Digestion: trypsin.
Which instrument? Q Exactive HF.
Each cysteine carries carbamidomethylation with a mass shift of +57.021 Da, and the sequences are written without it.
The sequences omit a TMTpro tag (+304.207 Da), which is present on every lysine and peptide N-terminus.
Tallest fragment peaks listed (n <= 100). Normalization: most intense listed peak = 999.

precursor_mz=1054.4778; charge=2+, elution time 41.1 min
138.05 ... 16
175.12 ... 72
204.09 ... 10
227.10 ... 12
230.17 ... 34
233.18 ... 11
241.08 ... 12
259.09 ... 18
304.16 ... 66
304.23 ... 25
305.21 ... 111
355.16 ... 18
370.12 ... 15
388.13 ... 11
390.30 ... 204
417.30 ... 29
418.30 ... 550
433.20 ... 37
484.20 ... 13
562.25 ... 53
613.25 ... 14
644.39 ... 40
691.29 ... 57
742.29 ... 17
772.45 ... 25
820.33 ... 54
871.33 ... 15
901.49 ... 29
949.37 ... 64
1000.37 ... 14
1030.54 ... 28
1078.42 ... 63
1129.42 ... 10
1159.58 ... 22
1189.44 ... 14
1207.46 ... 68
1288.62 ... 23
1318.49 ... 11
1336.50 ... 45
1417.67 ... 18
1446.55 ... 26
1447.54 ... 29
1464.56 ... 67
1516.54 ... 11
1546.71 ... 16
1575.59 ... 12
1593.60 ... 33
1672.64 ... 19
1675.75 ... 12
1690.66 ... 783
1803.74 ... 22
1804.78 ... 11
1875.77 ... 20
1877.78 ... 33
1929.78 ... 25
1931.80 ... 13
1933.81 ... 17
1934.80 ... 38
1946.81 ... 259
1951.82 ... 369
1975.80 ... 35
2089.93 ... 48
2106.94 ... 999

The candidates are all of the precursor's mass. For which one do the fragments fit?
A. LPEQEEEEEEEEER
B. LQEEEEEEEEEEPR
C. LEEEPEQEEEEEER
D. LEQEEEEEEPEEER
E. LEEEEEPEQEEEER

Choose A, LPEQEEEEEEEEER.

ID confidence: firm
Explained peaks:
- 175.12: y1
- 227.10: int PE
- 241.08: int EE-H2O
- 259.09: int EE
- 304.16: y2
- 305.21: whole tag
- 355.16: int PEQ
- 370.12: int EEE-H2O
- 388.13: int EEE
- 390.30: a1
- 418.30: b1
- 433.20: y3
- 484.20: int PEQE
- 562.25: y4
- 613.25: int PEQEE
- 644.39: b3
- 691.29: y5
- 742.29: int PEQEEE
- 772.45: b4
- 820.33: y6
- 901.49: b5
- 949.37: y7
- 1030.54: b6
- 1078.42: y8
- 1159.58: b7
- 1189.44: y9-H2O
- 1207.46: y9
- 1288.62: b8
- 1318.49: y10-H2O
- 1336.50: y10
- 1417.67: b9
- 1446.55: y11-H2O
- 1447.54: y11-NH3
- 1464.56: y11
- 1546.71: b10
- 1575.59: y12-H2O
- 1593.60: y12
- 1672.64: y13-H2O
- 1675.75: b11
- 1690.66: y13
- 1804.78: b12